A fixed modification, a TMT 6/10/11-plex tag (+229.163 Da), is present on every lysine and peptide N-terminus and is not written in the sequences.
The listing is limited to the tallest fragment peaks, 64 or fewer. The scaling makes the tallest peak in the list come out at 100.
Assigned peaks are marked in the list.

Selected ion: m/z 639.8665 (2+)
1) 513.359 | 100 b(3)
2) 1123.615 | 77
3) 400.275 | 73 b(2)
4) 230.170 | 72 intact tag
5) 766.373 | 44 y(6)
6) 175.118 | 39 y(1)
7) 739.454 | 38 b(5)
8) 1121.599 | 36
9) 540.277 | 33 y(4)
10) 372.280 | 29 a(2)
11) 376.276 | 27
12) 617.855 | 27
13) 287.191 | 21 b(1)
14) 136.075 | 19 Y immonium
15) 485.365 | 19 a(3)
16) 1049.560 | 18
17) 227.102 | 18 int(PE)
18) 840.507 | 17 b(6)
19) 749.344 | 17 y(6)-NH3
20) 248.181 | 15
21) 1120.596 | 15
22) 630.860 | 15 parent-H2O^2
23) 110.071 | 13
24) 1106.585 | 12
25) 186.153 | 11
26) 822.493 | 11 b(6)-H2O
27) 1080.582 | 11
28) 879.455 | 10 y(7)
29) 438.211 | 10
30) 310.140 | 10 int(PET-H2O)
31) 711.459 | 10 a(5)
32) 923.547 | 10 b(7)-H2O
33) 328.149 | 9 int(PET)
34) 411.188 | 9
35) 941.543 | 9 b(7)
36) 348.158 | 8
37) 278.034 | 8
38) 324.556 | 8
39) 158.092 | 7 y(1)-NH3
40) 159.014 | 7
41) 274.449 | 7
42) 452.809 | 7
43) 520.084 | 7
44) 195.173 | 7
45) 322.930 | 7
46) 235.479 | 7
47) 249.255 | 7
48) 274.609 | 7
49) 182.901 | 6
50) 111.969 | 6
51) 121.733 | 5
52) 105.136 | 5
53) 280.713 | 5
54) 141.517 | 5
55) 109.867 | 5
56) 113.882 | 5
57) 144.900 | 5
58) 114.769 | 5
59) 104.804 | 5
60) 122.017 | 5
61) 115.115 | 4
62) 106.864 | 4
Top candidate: GLLPETTYR (near certain, 99%)
Modifications: only the fixed ones
Molecular formula: C55[13C]4H96N13[15N]O17
Calculated monoisotopic mass: 1277.7182 Da
Bonds covered: 7 of 8
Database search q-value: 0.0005
Species: Canis lupus

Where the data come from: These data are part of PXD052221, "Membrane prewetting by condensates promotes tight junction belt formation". Organism of origin: Canis lupus familiaris. Recorded for this sample: strain: MDCK-II. Proteins were digested with trypsin. These spectra were measured on Orbitrap Fusion Lumos.